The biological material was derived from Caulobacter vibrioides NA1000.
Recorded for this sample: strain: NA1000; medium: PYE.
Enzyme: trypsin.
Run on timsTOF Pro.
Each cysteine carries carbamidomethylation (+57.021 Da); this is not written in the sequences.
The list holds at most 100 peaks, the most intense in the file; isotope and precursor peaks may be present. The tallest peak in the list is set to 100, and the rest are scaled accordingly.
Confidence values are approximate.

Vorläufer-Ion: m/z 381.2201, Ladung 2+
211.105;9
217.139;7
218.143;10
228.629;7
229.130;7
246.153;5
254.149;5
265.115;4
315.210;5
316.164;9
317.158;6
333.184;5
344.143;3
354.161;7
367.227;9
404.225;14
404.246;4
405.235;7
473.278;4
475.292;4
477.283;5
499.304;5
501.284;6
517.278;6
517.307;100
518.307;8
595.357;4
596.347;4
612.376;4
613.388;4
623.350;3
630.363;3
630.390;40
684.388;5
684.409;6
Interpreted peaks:
246.153: y2 +AR
333.184: y3 +S
404.225: y4 +A
517.307: y5 +L
630.390: y6 +L
229.130: y2-NH3
316.164: y3-NH3
499.304: y5-H2O
612.376: y6-H2O
217.139: a2
518.307: y5 13C
Suggested sequence: MLLASAR
Estimated confidence: firm, 99%
Chemical formula: C32H60N10O9S; Error: -1.2 ppm; Backbone bonds with an ion: 5 of 6; Source protein: FeaR-family transcriptional regulator (CCNA_00750, A0A0H3C670); Position in protein: 213-219; Precursor neutral mass: 760.426 Da